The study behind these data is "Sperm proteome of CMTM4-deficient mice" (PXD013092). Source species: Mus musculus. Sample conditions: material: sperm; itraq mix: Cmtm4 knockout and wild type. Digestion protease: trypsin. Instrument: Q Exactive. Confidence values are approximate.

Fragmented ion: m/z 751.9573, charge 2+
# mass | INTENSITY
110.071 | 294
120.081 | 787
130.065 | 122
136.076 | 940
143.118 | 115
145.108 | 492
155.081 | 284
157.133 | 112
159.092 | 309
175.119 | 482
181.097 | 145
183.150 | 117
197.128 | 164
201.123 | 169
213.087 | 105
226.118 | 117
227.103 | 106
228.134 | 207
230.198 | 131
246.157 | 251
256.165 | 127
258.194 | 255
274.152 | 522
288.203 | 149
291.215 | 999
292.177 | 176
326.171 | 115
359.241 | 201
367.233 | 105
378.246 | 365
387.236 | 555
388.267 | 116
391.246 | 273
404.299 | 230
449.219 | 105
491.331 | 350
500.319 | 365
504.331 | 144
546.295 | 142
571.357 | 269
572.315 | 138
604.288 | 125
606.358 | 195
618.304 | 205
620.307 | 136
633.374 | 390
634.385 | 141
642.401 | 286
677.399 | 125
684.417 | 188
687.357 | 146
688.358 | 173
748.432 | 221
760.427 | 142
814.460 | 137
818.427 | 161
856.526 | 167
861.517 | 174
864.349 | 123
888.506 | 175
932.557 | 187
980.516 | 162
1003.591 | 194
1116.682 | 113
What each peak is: y1 (291.215), y2 (378.246), y3 (491.331), y4 (606.358), y5 (677.399), y6 (748.432), y7 (861.517), y8 (932.557), y9 (1003.591), y10 (1116.682), b1 (274.152), b2 (387.236), b3 (500.319), b4 (571.357), b5 (642.401), a1 (246.157), a2 (359.241), internal-LAA (256.165), intact tag (145.108)
Putative IDs:
1) [iTRAQ4plex]-EILAAIAADLSK[iTRAQ4plex] (confidence 99%)
Modifications: an iTRAQ 4-plex tag on the N-terminus and an iTRAQ 4-plex tag on K12 | Formula: C62[13C]6H119N15[15N]2O20 | Monoisotopic mass: 1501.8959 Da | Share of listed intensity explained: 39% | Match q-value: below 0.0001 | Observed mass: 1501.900 Da | Residues whose order the peaks leave open: none